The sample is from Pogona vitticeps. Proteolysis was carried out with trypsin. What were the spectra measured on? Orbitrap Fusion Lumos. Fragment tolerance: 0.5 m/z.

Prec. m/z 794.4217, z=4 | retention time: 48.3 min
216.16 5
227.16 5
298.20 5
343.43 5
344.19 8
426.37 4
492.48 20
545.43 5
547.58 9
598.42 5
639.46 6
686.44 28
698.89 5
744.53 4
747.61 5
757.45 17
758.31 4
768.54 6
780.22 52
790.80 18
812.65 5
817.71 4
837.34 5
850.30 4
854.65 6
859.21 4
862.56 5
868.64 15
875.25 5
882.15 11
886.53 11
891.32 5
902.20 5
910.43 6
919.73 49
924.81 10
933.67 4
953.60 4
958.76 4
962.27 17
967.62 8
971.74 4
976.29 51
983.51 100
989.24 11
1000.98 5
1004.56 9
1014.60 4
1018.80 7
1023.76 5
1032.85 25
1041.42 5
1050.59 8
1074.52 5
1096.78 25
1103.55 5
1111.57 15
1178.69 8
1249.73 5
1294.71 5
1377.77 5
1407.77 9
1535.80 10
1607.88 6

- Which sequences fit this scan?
  SQQLTVSAAQKPRPSSGNLLQPEAPYGPPR [near certain]

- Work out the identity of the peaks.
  [(216.16, "b2+"), (344.19, "b3+"), (426.37, "y4+"), (492.48, "y9++"), (639.46, "b6-H2O+"), (686.44, "y6+"), (744.53, "b7+"), (757.45, "y7+"), (758.31, "y7+ isotope"), (790.80, "b15++"), (862.56, "b17++"), (868.64, "b9-H2O+ or y8-H2O+"), (886.53, "y8+ or b9+"), (919.73, "b18++"), (976.29, "b19++"), (983.51, "y9+"), (1014.60, "b10+"), (1032.85, "b20++"), (1096.78, "b21++"), (1111.57, "y10+"), (1377.77, "b13-H2O+"), (1535.80, "y29-NH3++ or y29-H2O++")]

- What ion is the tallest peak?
  At m/z 983.51 the ion is y9+, which denotes the last 9 residues (PEAPYGPPR), charge 1+.

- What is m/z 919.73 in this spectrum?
  That peak, m/z 919.73, is b18++: the first 18 residues (SQQLTVSAAQKPRPSSGN), charge 2+.

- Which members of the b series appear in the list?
  b2, b3, b7, b10, b15, b17, b18, b19, b20 and b21.

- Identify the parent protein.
  Ras/Rap GTPase-activating protein SynGAP isoform X1 (SYNGAP1, A0ABM5FCV5), residues 999 to 1028.